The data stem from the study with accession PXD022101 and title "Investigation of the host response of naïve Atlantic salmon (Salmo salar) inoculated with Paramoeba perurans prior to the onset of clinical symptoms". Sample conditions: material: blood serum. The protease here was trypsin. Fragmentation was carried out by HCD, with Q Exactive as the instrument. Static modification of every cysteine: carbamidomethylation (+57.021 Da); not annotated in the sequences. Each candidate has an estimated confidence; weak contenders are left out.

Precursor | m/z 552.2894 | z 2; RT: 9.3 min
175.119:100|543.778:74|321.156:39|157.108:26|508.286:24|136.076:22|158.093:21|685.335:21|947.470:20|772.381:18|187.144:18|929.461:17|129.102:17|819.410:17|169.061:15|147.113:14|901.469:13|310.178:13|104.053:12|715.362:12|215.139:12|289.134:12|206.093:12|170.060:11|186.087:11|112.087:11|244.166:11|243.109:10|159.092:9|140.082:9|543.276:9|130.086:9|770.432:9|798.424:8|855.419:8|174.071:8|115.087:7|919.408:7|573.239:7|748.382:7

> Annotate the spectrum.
{"y1 +R": 175.119, "y6": 748.382, "y7 +A": 819.410, "y8 +Q": 947.470, "b6": 685.335, "b7 +I": 798.424, "b8 +M": 929.461, "y1-H2O": 157.108, "y1-NH3": 158.093, "y2-NH3": 289.134, "a8": 901.469, "precursor-H2O^2": 543.276, "precursor-NH3^2": 543.778, "int(QN)": 243.109, "M immonium": 104.053, "R-NH3 immonium": 112.087}

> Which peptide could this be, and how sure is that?
#1 RQASQNIMR [near certain]

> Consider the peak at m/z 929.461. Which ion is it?
m/z 929.461 is labelled b8, which refers to the first 8 residues (RQASQNIM), charge 1+.

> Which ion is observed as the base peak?
mz=175.119; ion=y1; description=the last residue (R), charge 1+